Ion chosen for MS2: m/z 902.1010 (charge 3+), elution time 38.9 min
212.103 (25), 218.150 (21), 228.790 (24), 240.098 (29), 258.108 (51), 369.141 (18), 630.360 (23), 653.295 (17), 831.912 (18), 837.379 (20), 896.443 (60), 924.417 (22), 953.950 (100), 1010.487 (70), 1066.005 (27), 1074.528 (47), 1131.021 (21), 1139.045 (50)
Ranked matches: {"GLEQEQLDEAC(+57.02)GDSSTRLPSGLSVR": "90%"}
Formula: C109H182N34O44S | Matched intensity: 74% | Cleavages seen: 7 of 24 | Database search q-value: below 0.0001 | Taxon: Caulobacter vibrioides | Neutral mass: 2703.281 Da
What each peak is:
240.098: EQ-H2O internal
258.108: EQ internal
630.360: y12^2+
831.912: y16^2+
896.443: y17^2+
953.950: y18^2+
1010.487: y19^2+
1066.005: y20-NH3^2+
1074.528: y20^2+
1139.045: y21^2+

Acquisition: The sample comes from Caulobacter vibrioides. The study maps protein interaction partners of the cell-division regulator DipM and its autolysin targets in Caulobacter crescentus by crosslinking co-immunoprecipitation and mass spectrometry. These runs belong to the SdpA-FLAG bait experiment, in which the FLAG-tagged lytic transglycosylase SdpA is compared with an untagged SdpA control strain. Sample details: strain: NA1000 derivative; material: cells; extract: anti-FLAG co-immunoprecipitation after formaldehyde crosslinking. Proteins were subjected to digestion with trypsin. Run on Q Exactive Plus, fragmented with HCD.